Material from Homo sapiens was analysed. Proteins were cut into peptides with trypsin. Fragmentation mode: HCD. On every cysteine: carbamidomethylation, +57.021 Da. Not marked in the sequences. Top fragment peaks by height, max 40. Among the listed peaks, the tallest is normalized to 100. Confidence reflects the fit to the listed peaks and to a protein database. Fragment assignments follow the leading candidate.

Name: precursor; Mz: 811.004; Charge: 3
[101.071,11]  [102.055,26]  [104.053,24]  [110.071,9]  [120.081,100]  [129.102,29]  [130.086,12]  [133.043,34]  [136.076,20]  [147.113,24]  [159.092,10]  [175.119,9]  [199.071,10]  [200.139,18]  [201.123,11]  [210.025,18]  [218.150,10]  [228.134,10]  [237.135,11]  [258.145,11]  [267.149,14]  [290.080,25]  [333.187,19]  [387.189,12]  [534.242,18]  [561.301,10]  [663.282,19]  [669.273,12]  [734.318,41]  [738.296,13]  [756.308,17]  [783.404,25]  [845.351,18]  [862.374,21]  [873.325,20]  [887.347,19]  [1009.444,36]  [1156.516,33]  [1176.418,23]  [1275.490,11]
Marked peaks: 101.071: imm(Q), 102.055: imm(E), 104.053: imm(M), 110.071: imm(H), 120.081: imm(F), 129.102: y1-H2O, 130.086: y1-NH3, 133.043: imm(C(cam)), 147.113: y1, 237.135: b2, 258.145: y2-H2O, 290.080: int CE, 387.189: y3-H2O, 534.242: y4, 663.282: y5, 669.273: b6, 734.318: y6, 738.296: b7-H2O, 756.308: b7, 845.351: y7-NH3, 862.374: y7, 887.347: b8, 1009.444: y8, 1156.516: y9, 1176.418: b10, 1275.490: b11
Possible peptides: {"VHGNTCSMCEVFFQAEEEEK": "99%"}
Elemental formula: C101H151N27O37S3
Share of listed intensity explained: 75%
Backbone bonds with an ion: 12 of 19
Source protein: Serine protease inhibitor Kazal-type 5 (SPINK5, Q9NQ38)
Location: 395-414
Organism: Homo sapiens
Measured neutral mass: 2429.990 Da
Residues whose order the peaks leave open: V1-H2, G3-C6, C9-E10